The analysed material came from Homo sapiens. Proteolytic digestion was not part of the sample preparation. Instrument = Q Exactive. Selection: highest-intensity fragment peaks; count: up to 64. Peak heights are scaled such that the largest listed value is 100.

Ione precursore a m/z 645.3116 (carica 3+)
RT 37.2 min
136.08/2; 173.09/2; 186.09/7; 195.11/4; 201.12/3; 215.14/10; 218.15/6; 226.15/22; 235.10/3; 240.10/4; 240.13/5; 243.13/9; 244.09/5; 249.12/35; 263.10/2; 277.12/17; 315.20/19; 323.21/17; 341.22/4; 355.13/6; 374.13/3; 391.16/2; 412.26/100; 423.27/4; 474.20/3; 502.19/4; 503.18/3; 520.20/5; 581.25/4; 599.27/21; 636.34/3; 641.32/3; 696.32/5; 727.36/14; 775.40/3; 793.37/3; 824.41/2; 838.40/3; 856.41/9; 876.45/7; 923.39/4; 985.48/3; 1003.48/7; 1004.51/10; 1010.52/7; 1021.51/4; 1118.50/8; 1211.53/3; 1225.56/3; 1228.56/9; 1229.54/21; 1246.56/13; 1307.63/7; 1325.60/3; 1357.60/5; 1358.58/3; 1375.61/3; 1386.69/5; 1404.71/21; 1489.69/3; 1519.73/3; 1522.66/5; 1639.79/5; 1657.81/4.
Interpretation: FEQDFEKPKEEDPPKA (confidence 0.90)
Formula: C87H128N20O30; Precursor mass error: +1.3 ppm; Explained intensity: 47%; Source protein: Enamelin (ENAM, Q9NRM1); Location: 220-235; Protein's organism: Homo sapiens; Order not shown by the fragments: F1-E2, Q3-D4, F5-K7, P8-D12, K15-A16
Ions assigned:
136.08/2 <none>; 173.09/2 <none>; 186.09/7 <none>; 195.11/4 <none>; 201.12/3 <y2-NH3>; 215.14/10 <none>; 218.15/6 <y2>; 226.15/22 <none>; 235.10/3 <none>; 240.10/4 <none>; 240.13/5 <none>; 243.13/9 <none>; 244.09/5 <none>; 249.12/35 <a2>; 263.10/2 <none>; 277.12/17 <b2>; 315.20/19 <y3>; 323.21/17 <int(PPK)>; 341.22/4 <none>; 355.13/6 <none>; 374.13/3 <none>; 391.16/2 <int(QDF)>; 412.26/100 <y4>; 423.27/4 <none>; 474.20/3 <none>; 502.19/4 <b4-H2O>; 503.18/3 <none>; 520.20/5 <b4>; 581.25/4 <none>; 599.27/21 <int(PKEED)>; 636.34/3 <none>; 641.32/3 <none>; 696.32/5 <int(PKEEDP)>; 727.36/14 <none>; 775.40/3 <none>; 793.37/3 <none>; 824.41/2 <none>; 838.40/3 <none>; 856.41/9 <none>; 876.45/7 <none>; 923.39/4 <none>; 985.48/3 <none>; 1003.48/7 <none>; 1004.51/10 <none>; 1010.52/7 <y9>; 1021.51/4 <none>; 1118.50/8 <none>; 1211.53/3 <none>; 1225.56/3 <none>; 1228.56/9 <none>; 1229.54/21 <none>; 1246.56/13 <none>; 1307.63/7 <none>; 1325.60/3 <none>; 1357.60/5 <none>; 1358.58/3 <none>; 1375.61/3 <none>; 1386.69/5 <none>; 1404.71/21 <none>; 1489.69/3 <none>; 1519.73/3 <none>; 1522.66/5 <b12>; 1639.79/5 <y14-H2O>; 1657.81/4 <y14>.